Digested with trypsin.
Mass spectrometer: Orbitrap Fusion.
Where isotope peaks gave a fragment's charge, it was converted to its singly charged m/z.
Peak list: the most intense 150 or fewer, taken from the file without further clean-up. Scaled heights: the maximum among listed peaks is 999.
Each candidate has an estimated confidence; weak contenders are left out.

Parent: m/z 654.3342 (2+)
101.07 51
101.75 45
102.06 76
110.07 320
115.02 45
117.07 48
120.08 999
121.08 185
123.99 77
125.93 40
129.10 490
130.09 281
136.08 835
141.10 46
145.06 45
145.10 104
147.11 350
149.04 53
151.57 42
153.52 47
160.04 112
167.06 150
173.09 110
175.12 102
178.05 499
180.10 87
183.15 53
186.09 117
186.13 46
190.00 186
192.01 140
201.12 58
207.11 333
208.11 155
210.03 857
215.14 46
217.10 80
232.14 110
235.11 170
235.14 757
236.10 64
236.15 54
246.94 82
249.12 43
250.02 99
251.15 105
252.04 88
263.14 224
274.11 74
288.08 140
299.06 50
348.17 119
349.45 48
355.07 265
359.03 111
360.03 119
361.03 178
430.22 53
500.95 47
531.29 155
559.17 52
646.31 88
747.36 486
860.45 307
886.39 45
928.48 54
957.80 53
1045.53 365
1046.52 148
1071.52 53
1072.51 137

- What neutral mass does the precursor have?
  By the relation M = (m/z − 1.00728) × 2, M is 1306.654 Da.

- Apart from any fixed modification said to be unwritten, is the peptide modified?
  No, none to report.

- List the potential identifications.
  #1 YVGQLTDAVEGR | firm, 99%

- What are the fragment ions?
  y1 175.12, y2 232.14, y5 531.29, y6 646.31, y7 747.36, y8 860.45, y10 1045.53, b2 263.14, a2 235.14, imm(Q) 101.07, imm(E) 102.06, imm(Y) 136.08, a2 isotope 236.15